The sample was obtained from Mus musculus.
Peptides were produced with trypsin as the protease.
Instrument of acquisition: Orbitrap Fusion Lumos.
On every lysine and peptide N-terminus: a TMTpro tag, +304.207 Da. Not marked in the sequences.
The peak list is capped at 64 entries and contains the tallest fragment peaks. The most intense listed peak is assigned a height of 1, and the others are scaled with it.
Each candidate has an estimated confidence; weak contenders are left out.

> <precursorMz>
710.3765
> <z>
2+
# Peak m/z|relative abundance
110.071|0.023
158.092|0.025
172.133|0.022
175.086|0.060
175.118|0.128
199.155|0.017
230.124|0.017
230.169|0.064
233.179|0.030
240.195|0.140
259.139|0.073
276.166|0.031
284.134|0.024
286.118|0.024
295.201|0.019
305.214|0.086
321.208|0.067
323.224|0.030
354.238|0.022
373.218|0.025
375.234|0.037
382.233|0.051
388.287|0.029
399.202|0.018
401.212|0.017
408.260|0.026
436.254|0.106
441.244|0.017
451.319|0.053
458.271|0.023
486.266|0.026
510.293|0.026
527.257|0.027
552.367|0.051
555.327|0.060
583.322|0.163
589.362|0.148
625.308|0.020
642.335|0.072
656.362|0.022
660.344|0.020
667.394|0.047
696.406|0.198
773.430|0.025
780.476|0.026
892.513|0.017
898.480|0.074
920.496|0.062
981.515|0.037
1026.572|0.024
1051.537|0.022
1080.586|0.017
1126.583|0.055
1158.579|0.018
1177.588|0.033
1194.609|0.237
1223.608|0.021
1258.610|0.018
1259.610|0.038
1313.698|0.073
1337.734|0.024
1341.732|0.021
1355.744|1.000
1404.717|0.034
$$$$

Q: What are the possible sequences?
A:
* MFLW(ox)M(ox)VTR [fairly confident, 90%]

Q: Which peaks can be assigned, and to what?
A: {"158.092": "y1-NH3", "175.118": "y1", "259.139": "y2-NH3", "276.166": "y2", "305.214": "cleaved tag", "375.234": "y3", "408.260": "a1", "436.254": "b1", "458.271": "y4-CH4SO", "555.327": "a2", "583.322": "b2", "660.344": "y5-CH4SO", "696.406": "b3", "773.430": "y6-CH4SO", "898.480": "b4", "920.496": "y7-CH4SO", "981.515": "b5-CH4SO", "1080.586": "b6-CH4SO", "1126.583": "b6-H2O"}